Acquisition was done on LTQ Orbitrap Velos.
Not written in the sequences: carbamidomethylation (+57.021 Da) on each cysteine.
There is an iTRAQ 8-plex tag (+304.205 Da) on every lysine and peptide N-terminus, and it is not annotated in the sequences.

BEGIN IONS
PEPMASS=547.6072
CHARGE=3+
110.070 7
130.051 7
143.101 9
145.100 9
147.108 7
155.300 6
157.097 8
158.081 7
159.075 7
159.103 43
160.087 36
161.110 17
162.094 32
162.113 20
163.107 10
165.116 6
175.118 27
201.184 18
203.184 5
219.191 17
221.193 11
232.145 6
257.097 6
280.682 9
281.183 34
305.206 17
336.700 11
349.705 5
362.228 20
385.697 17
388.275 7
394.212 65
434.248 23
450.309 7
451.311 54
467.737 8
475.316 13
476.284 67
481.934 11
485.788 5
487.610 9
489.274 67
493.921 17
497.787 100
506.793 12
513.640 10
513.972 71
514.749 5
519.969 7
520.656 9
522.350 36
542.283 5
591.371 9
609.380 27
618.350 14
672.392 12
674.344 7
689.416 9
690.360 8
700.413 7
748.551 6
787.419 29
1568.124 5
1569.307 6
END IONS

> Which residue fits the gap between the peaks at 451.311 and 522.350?
The interval measures 71.039 and matches alanine (A), residue mass 71.037.

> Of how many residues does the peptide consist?
Its length is 9 residues.

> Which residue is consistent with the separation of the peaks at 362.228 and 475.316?
The gap is 113.088, which matches leucine or isoleucine (L/I), residue mass 113.084.

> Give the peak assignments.
cleaved tag 305.206, b1 362.228, y1 451.311, b2 475.316, y2 522.350, y3-H2O 591.371, y3 609.380, b4-H3PO4 672.392, b5-H3PO4 787.419

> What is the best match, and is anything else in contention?
GLS(ph)QDM(ox)SAK, 99%